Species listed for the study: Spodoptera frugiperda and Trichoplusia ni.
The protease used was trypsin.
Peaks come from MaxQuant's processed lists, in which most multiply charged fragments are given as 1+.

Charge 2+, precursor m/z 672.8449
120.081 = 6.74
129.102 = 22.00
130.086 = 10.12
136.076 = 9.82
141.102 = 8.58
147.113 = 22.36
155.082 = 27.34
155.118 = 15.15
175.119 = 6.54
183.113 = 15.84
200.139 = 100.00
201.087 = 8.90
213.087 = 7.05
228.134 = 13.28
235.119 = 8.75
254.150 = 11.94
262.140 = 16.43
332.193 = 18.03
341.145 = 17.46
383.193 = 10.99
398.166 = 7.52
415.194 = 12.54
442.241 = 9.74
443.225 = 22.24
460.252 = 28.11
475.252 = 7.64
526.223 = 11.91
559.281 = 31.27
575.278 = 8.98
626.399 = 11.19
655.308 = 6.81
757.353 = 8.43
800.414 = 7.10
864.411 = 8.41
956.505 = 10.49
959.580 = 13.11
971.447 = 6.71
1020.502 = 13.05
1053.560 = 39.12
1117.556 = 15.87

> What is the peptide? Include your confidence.
NIPGVEM(ox)LNVDK (confidence 0.99)

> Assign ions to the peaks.
200.139 a2+; 1053.560 y10-CH4SO+; 559.281 y10++; 147.113 y1+; 129.102 y1-H2O+; 262.140 y2+; 1117.556 y10+; 228.134 b2+; 1020.502 y9+; 254.150 int. PGV; 383.193 int. PGVE; 956.505 y9-CH4SO+; 130.086 y1-NH3+; 757.353 b7+; 864.411 y7+; 475.252 y4+; 800.414 y7-CH4SO+

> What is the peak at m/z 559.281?
The peak at m/z 559.281 comes from y10++, that is, the last 10 residues (PGVEMLNVDK), charge 2+.

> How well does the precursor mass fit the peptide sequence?
theoretical_mz=672.8450; error=-0.2 ppm.

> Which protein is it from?
LOW QUALITY PROTEIN: 60S ribosomal protein L4 (LOC118281114, A0A9R0F2P5, Spodoptera frugiperda), residues 221 to 232.